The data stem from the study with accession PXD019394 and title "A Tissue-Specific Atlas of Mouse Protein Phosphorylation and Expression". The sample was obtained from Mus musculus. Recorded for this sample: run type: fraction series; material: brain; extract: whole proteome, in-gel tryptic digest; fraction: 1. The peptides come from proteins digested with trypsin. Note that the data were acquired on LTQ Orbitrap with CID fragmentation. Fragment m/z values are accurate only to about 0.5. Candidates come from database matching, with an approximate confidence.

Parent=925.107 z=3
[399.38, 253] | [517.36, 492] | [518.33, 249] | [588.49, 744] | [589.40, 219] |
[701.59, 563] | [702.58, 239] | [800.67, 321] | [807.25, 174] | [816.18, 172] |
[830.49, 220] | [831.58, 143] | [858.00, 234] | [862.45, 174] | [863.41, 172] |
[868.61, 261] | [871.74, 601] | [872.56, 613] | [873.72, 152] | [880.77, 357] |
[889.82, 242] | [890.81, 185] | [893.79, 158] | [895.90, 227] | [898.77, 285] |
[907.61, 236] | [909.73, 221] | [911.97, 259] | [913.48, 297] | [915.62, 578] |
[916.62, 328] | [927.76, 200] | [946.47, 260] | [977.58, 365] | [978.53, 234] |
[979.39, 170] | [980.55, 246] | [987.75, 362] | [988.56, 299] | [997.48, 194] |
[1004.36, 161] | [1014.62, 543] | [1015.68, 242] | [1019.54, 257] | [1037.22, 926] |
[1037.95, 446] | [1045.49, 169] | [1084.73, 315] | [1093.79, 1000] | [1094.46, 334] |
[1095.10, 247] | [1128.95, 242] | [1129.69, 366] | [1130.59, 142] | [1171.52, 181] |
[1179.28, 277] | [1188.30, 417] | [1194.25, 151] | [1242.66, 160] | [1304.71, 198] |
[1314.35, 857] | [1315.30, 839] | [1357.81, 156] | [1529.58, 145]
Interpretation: ALLTPQDEEC(+71.04)ADGDTEVDVIAEQLK
Probability correct: 0.70
Alternative assignments: none
Observed mass: 2772.299 Da
Ions assigned:
ion	m/z
b4	399.38
y4	517.36
y5	588.49
y5+i	589.40
y6	701.59
y6+i	702.58
y7	800.67
b15-18(2+)	807.25
b15(2+)	816.18
b8	868.61
b16-18(2+)	871.74
b16(2+)	880.77
y8	915.62
y8+i	916.62
b9-17	980.55
b18(2+)	987.75
b9	997.48
y9	1014.62
y9+i	1015.68
b19(2+)	1037.22
b20-18(2+)	1084.73
b20(2+)	1093.79
b10	1171.52
y21-18(2+)	1179.28
y21(2+)	1188.30
b11	1242.66
b24(2+)	1314.35
b12	1357.81
b14	1529.58